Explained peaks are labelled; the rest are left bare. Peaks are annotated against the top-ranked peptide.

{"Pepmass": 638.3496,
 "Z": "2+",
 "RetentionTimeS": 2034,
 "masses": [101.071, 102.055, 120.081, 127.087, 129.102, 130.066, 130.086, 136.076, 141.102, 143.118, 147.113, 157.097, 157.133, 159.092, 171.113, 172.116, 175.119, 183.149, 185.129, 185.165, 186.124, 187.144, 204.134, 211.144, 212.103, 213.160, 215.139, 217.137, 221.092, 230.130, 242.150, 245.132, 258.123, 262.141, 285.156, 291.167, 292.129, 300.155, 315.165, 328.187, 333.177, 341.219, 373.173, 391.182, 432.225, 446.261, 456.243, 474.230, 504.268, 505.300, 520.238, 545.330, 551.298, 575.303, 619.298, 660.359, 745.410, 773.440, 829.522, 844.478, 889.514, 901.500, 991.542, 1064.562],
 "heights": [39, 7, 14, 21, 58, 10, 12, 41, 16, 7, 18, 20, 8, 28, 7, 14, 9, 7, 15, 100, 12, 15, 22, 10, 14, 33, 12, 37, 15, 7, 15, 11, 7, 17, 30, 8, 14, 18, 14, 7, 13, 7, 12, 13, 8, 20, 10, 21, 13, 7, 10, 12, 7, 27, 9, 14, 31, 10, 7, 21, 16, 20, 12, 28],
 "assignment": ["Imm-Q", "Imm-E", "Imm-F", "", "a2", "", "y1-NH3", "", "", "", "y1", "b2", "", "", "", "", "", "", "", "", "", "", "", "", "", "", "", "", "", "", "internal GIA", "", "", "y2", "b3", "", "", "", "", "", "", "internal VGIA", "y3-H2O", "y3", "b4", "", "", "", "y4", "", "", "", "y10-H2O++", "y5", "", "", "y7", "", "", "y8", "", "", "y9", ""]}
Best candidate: GVQFVGIAIEDK
Confidence: 0.50
Competing matches: GVQFVGIALEDK, 0.50
Mass alone cannot separate the I and L versions.
Precursor neutral mass: 1274.685 Da

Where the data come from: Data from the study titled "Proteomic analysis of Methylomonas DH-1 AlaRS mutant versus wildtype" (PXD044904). The specimen is from Methylomonas sp. Recorded for this sample: strain: DH-1; material: cells; medium: nitrate mineral salts medium with 20% methane. Enzyme used for proteolysis: trypsin. Acquisition: HCD on Q Exactive Plus.